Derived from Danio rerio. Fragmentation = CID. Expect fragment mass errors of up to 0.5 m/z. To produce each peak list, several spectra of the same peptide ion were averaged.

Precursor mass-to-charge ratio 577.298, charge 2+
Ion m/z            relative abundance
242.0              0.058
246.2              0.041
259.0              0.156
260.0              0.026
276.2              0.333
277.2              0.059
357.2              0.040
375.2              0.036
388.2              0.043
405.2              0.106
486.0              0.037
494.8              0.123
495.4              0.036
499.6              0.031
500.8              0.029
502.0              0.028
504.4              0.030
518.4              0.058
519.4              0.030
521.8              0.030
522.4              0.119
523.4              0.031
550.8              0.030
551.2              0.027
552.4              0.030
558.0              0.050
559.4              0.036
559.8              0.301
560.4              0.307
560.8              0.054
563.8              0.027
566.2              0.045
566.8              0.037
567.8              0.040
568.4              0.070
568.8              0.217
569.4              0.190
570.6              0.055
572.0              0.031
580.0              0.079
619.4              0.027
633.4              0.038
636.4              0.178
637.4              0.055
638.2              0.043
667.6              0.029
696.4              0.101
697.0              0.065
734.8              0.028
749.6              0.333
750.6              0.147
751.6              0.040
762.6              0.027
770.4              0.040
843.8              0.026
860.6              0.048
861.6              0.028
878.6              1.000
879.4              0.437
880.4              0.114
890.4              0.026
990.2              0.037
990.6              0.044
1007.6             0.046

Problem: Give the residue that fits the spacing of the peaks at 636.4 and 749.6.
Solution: The gap is 113.2, which matches leucine or isoleucine (L/I), residue mass 113.1.

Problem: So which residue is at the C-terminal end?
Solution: Residue: lysine (K).

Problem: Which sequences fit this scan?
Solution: FQELNFEVK
Probability correct: 99%
Alternatives: none in contention

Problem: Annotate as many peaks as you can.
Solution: 246.2 -> y2, 276.2 -> b2, 388.2 -> b3-NH3, 405.2 -> b3, 494.8 -> y8-H2O^2+, 504.4 -> y4-H2O, 518.4 -> b4, 522.4 -> y4, 523.4 -> y4 M+1, 619.4 -> y5-NH3, 636.4 -> y5, 637.4 -> y5 M+1, 749.6 -> y6, 750.6 -> y6 M+1, 860.6 -> y7-H2O, 878.6 -> y7, 879.4 -> y7 M+1, 890.4 -> b7-H2O, 990.6 -> b8-NH3, 1007.6 -> b8

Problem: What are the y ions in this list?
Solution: y2, y4, y5, y6 and y7.

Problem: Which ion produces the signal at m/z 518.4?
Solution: m/z 518.4 is b4: the first 4 residues (FQEL), charge 1+.

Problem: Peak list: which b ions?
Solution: b2, b3, b4 and b8.